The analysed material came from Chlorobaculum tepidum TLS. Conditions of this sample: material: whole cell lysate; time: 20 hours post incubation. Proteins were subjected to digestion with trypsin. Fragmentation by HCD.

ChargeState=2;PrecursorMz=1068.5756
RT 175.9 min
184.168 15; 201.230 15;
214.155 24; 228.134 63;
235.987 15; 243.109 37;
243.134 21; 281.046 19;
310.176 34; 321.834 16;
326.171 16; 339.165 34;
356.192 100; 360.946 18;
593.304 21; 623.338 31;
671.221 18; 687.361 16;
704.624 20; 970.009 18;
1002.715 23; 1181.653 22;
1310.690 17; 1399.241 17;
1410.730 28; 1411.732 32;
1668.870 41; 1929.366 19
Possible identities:
- LNQIGTVTETLETIELAYK - 90%
Mods: none
Formula: C95H158N22O33
Precursor error: +0.2 ppm
Share of listed intensity explained: 43%
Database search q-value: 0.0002
Protein match: Enolase 1 (eno1, Q8KB35)
Location: 338-356
Species: Chlorobaculum tepidum
Neutral mass: 2135.137 Da
Order not shown by the fragments: L1-N2, I4-V7, T8-I14, E15-A17, Y18-K19
What each peak is: 310.176: y(2), 623.338: y(5), 1410.730: y(12), 228.134: b(2), 356.192: b(3), 339.165: b(3)-NH3, 1411.732: y(12)+i